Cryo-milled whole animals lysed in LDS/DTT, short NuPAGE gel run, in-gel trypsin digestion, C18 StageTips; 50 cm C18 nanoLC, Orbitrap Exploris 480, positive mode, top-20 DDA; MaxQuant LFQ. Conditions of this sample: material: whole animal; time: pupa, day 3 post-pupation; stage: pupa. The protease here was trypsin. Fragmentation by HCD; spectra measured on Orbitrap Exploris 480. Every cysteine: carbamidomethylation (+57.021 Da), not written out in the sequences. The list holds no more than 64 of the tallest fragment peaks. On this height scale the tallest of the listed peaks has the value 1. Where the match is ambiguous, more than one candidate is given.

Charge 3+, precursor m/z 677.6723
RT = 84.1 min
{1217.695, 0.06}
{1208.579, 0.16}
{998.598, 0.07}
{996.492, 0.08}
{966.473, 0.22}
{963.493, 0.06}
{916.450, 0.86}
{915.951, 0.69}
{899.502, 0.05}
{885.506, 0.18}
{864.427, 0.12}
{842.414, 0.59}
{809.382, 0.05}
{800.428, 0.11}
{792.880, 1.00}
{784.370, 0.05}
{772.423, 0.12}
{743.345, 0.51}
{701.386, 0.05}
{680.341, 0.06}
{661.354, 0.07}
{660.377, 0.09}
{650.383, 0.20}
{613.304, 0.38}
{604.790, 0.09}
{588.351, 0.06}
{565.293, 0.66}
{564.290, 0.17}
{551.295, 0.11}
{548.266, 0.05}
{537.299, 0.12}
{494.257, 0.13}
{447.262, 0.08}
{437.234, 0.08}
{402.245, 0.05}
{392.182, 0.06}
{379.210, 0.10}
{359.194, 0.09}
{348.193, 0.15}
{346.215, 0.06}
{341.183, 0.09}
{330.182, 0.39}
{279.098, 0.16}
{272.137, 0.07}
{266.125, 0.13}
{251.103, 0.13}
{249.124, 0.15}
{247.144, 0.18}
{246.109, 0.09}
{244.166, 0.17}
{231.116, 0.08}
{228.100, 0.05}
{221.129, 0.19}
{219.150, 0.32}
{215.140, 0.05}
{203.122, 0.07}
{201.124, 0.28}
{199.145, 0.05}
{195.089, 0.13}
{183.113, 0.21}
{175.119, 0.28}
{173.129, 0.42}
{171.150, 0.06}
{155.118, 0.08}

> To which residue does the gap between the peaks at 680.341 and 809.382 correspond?
A gap of 129.041 fits glutamate (E), residue mass 129.043.

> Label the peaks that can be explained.
175.12: y1, 551.30: y4, 680.34: y5, 809.38: y6, 613.30: y9^2+, 743.35: y11^2+, 792.88: y12^2+, 842.41: y13^2+, 915.95: y14^2+, 966.47: y15^2+, 201.12: b2, 348.19: b3, 447.26: b4, 272.14: y2-NH3, 1208.58: y9-NH3, 604.79: y9-NH3^2+, 784.37: y12-NH3^2+, 183.11: b2-H2O, 330.18: b3-H2O, 173.13: a2, 171.15: internal VV-CO, 199.15: internal VV, 203.12: internal VM-CO, 219.15: internal FV-CO, 221.13: internal TF-CO, 231.12: internal VM, 247.14: internal FV, 249.12: internal TF, 346.22: internal FVV, 392.18: internal EYV, 916.45: y14^2+ isotope

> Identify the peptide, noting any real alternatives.
VTFVVMEPYREEYVNR
Conf.: high, 99%

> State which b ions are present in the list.
b2, b3 and b4.

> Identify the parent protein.
Hemolin (A0A8R2R804), residues 121 to 136 (other genes whose proteins hold it: 7).

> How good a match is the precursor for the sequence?
By calculation the m/z is 677.6717, which means an error of +0.9 ppm.